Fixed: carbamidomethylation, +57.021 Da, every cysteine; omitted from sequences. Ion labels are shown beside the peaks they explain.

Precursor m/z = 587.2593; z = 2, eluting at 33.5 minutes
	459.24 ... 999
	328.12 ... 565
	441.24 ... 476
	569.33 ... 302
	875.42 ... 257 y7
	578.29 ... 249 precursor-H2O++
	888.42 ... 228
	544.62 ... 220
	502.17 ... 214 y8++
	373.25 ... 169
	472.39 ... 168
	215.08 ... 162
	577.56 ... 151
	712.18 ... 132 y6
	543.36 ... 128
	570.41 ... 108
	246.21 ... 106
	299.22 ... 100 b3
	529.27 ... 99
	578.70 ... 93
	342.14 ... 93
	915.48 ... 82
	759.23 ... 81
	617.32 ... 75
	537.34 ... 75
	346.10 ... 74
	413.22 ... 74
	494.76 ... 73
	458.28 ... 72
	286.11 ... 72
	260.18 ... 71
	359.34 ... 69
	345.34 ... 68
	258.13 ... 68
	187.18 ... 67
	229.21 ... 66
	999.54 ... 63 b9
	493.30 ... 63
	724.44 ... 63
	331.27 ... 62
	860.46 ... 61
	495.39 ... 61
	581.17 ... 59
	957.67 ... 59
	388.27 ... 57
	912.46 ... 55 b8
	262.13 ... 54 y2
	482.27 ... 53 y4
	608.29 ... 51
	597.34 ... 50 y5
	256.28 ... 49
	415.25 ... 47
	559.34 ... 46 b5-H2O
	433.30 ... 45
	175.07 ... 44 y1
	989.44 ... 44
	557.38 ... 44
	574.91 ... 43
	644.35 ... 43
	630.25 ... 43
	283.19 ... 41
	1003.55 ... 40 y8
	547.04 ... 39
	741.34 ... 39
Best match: VAQYDDGYSR (0.99)
Theoretical neutral mass: 1172.5098 Da
Mass error: -4.9 ppm
Explained intensity: 18%
Bonds covered: 7 of 9
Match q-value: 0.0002
Protein's organism: Prymnesium parvum
Neutral mass: 1172.504 Da
Stretches of unproven order: V1-A2, G7-Y8

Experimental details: The sample is from Prymnesium parvum. Conditions of this sample: strain: 12B1; material: lyophilized cell pellet; extract: tryptic peptides (urea/SDS lysate). The protease here was trypsin. Tandem mass spectra were obtained on Orbitrap Fusion by means of CID fragmentation. Fragments were measured at unit resolution, so match them within 0.5 m/z.